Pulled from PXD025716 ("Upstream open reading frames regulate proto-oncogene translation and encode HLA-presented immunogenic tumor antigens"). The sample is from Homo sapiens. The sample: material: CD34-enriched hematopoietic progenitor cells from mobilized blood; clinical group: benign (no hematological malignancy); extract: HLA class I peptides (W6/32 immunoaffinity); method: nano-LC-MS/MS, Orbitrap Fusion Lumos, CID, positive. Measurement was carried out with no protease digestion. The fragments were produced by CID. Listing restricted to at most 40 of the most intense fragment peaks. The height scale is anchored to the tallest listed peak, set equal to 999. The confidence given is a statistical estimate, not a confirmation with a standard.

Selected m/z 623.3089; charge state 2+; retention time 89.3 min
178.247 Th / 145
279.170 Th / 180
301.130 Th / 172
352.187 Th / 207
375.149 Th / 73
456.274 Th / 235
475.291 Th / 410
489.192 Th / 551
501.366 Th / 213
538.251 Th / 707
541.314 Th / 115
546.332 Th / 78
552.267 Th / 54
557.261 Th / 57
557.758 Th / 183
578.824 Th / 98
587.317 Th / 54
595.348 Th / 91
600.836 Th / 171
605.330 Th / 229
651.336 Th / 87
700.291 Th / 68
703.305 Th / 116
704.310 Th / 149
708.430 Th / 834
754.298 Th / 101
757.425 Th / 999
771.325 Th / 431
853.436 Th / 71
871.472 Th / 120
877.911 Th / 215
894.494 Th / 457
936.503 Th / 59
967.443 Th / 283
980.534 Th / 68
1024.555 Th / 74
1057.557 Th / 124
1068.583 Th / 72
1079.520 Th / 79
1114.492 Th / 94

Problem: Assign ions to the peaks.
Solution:
y2 +FL 279.17
y4 +PV 475.29
y5 +A 546.33
y7 +PN 757.43
y8 +N 871.47
y9 +W 1057.56
b3 +GMW 375.15
b4 +N 489.19
b6 +PN 700.29
b7 +A 771.33
b9 +PV 967.44
b7-NH3 754.30
int(WN) 301.13

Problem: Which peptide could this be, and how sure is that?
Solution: GMWNPNAPVFL 99%

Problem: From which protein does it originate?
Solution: Rab GTPase-activating protein 1-like (RABGAP1L, Q5R372), residues 367 to 377.

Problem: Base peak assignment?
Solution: The identity of the m/z 757.425 peak is y7: the last 7 residues (PNAPVFL), charge 1+.

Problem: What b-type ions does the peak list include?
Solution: b3, b4, b6, b7 and b9.

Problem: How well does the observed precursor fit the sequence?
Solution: The computed m/z is 623.3079; the error is therefore +1.6 ppm.